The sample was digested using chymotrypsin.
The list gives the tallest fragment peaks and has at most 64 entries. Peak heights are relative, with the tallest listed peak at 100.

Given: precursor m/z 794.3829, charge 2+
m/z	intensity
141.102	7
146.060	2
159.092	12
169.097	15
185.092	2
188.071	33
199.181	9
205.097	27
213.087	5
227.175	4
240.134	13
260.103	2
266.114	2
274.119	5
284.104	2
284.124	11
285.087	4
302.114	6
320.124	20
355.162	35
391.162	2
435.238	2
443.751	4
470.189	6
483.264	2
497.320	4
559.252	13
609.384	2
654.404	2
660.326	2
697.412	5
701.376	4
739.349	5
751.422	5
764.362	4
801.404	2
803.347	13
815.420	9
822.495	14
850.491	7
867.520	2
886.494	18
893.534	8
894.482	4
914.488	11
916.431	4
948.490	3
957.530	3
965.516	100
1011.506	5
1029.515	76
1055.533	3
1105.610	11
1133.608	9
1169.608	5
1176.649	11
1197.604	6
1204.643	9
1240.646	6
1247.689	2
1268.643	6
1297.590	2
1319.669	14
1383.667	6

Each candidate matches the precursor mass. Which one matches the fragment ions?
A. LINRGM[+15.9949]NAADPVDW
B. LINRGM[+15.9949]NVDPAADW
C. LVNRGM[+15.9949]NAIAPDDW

It is B, LINRGM[+15.9949]NVDPAADW.

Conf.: 99%
Peak annotations: 159.09 -> immonium W, 199.18 -> a2, 205.10 -> y1, 227.18 -> b2, 240.13 -> int PAA, 284.12 -> int DPA, 302.11 -> y2-H2O, 320.12 -> y2, 355.16 -> int DPAA, 391.16 -> y3, 497.32 -> b4, 559.25 -> y5, 701.38 -> b6, 751.42 -> b7-CH4SO, 815.42 -> b7, 850.49 -> b8-CH4SO, 886.49 -> a8, 914.49 -> b8, 965.52 -> b9-CH4SO, 1011.51 -> b9-H2O, 1029.52 -> b9, 1133.61 -> b11-CH4SO, 1169.61 -> a11, 1197.60 -> b11, 1204.64 -> b12-CH4SO, 1240.65 -> a12, 1268.64 -> b12, 1297.59 -> y12-CH4SO, 1319.67 -> b13-CH4SO, 1383.67 -> b13